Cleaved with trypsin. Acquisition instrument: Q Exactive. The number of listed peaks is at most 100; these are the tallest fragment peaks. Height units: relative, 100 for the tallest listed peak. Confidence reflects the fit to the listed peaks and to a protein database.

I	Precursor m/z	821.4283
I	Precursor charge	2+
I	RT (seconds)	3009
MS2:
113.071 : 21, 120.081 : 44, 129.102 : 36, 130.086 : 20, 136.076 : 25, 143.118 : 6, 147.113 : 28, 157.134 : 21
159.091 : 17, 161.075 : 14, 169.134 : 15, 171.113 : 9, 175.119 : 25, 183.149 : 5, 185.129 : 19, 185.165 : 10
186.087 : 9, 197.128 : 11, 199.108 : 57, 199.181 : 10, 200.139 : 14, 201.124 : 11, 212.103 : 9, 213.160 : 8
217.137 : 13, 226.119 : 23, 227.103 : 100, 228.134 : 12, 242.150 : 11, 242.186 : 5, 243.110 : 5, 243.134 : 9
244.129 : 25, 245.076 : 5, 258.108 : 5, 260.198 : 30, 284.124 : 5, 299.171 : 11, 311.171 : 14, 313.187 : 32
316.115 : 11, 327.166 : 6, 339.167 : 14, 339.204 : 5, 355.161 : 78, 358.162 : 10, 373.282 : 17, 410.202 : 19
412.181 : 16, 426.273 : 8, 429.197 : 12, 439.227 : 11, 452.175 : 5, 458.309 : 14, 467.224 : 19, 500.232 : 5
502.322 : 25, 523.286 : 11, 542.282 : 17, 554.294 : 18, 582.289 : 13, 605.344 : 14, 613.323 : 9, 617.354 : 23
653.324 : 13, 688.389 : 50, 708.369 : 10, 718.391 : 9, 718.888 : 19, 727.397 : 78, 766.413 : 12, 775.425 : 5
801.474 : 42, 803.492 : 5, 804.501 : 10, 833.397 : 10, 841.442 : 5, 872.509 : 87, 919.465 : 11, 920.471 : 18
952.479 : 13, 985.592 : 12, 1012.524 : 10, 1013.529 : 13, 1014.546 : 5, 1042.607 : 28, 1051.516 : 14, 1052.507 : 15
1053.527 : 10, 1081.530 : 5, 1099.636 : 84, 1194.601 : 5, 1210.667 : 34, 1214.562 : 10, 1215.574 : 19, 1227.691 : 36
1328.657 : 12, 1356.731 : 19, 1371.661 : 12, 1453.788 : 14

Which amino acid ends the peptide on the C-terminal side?
Lysine [K].

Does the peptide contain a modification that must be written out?
No.

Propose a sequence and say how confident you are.
GMPEQGGIALADELLK 0.99

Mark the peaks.
147.11	y1
260.20	y2
373.28	y3
502.32	y4
617.35	y5
688.39	y6
801.47	y7
872.51	y8
985.59	y9
1042.61	y10
1099.64	y11
1227.69	y12
1356.73	y13
1453.79	y14
727.40	y14++
129.10	y1-H2O
130.09	y1-NH3
242.19	y2-H2O
1210.67	y12-NH3
605.34	y12-H2O++
718.39	y14-H2O++
718.89	y14-NH3++
161.08	a2
228.13	GGI internal
242.15	GIA internal
243.11	QGG internal
299.17	GGIA internal
316.12	ADE internal
355.16	PEQ internal
358.16	DEL internal
412.18	PEQG internal
429.20	LADE internal
582.29	PEQGGI internal